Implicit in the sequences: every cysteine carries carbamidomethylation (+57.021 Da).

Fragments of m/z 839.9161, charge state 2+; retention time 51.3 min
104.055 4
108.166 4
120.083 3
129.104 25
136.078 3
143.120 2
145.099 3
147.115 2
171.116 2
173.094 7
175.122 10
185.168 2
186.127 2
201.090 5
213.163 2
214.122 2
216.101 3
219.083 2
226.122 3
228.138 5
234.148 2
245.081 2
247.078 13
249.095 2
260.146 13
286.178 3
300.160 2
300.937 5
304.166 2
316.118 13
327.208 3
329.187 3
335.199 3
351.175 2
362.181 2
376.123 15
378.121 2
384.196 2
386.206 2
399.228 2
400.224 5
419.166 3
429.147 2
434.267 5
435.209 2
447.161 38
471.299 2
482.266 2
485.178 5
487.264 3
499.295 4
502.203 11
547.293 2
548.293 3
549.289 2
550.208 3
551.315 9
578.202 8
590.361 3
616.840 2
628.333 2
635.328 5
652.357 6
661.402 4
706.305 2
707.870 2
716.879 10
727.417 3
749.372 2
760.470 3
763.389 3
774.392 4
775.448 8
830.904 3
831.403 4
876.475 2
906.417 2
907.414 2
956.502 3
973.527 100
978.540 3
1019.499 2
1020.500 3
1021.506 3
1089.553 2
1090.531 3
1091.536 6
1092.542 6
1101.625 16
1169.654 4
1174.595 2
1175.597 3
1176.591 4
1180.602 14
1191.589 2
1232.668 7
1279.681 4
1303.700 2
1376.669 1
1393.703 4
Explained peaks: 104.055 [immonium M] | 175.122 [y1] | 201.090 [internal EA] | 216.101 [internal QS] | 219.083 [a2] | 245.081 [internal DE] | 247.078 [b2] | 260.146 [internal MK] | 304.166 [y2] | 316.118 [internal DEA] | 329.187 [internal LQS] | 376.123 [b3] | 419.166 [a4] | 429.147 [b4-H2O] | 435.209 [y3] | 447.161 [b4] | 487.264 [y8(2+)] | 548.293 [y4] | 550.208 [a5] | 551.315 [y9(2+)] | 578.202 [b5] | 616.840 [y10(2+)] | 635.328 [y5] | 652.357 [y11(2+)] | 706.305 [b6] | 707.870 [y12-H2O(2+)] | 716.879 [y12(2+)] | 763.389 [y6] | 774.392 [y13(2+)] | 830.904 [p-H2O(2+)] | 831.403 [p-NH3(2+)] | 876.475 [y7] | 956.502 [y8-NH3] | 973.527 [y8] | 1101.625 [y9] | 1232.668 [y10] | 1303.700 [y11]
Top candidate: MDEAMKPLQSLMER
ID confidence: 0.99
Runners-up: none found
PTMs: none
Monoisotopic mass: 1677.7888 Da
Precursor mass error: +17.2 ppm
Share of listed intensity explained: 59%
Backbone bonds with an ion: 13 of 13
From protein: Aminopeptidase (BTBSAS_200005, A0A1D2L015)
Residues: 168-181
Neutral mass: 1677.818 Da
Residues whose order the peaks leave open: none
Likely also present: TALNVSDSMVAGVVTSK (2+), giving 147.115 [y1] | 173.094 [b2] | 234.148 [y2] | 286.178 [b3] | 335.199 [y3] | 400.224 [b4] | 434.267 [y4] | 499.295 [b5] | 590.361 [y6] | 661.402 [y7] | 760.470 [y8] | 978.540 [y10] | 1180.602 [y12] | 1279.681 [y13]

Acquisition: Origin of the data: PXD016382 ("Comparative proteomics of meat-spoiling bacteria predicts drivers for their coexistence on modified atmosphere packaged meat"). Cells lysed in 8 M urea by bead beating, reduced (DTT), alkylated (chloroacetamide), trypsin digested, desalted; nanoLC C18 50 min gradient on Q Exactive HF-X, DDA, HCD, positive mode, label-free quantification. Sample conditions: material: bacterial cells; medium: meat simulation medium; time: exponential growth phase. Digestion enzyme: trypsin. Mass spectrometer Q Exactive HF-X, fragmentation HCD.